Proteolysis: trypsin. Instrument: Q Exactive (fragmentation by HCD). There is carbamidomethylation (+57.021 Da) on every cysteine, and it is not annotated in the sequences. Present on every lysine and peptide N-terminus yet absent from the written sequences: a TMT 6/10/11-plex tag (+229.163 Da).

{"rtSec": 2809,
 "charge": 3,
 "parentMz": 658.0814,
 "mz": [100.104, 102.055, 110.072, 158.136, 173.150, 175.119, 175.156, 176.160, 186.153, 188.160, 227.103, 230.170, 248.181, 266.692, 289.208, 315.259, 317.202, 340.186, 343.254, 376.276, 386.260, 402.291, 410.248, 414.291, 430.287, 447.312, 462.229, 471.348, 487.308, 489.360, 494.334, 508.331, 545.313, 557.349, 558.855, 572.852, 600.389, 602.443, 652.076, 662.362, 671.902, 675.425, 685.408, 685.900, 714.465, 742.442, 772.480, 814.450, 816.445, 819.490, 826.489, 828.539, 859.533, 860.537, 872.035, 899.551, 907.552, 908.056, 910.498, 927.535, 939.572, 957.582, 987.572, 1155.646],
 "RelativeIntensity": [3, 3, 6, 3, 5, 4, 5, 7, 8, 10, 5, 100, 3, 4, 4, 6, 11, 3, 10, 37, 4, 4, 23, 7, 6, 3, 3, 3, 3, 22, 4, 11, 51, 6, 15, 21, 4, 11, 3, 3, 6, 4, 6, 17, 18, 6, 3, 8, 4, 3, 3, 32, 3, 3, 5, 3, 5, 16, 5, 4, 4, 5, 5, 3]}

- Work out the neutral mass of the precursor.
  M = (m/z − 1.00728) × 3 = 1971.222 Da.

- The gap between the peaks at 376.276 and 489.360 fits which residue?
  The observed gap, 113.084, agrees with the residue mass of leucine or isoleucine (L/I), 113.084.

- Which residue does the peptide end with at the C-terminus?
  K, lysine.

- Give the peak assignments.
  102.055  immonium E
227.103  int(EP)
230.170  cleaved tag
289.208  a1
317.202  b1
340.186  int(PEI)
376.276  y1
402.291  a2
430.287  b2
471.348  y2-18
487.308  int(KE)
489.360  y2
508.331  b5^2
545.313  b3
572.852  b6^2
600.389  int(IKE)
602.443  y3
652.076  prec-18^3
685.900  b8^2
714.465  y8^2
742.442  b9^2
828.539  y5
939.572  y6-18
957.582  y6

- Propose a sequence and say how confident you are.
  SLDIKEPEILK [confident]